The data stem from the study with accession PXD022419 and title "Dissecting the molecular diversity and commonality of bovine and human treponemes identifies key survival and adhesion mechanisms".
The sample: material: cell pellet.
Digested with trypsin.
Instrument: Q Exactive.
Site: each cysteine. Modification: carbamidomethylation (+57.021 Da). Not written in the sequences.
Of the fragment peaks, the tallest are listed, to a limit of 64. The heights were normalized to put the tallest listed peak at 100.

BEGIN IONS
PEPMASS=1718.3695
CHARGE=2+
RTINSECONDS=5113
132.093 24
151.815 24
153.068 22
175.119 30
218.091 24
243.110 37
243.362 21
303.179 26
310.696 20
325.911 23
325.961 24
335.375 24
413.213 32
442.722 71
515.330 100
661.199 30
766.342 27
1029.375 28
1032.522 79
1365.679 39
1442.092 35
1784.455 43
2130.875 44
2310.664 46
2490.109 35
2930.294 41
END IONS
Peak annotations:
175.119  y1
303.179  y2
515.330  y4
1032.522  y9
1365.679  y12
413.213  b4
766.342  b8-NH3
Top candidate: GLNQAGQNIQNGVSFIQATEGYLAETTDIVQR (tentative, 60%) / something else (tentative, 40%)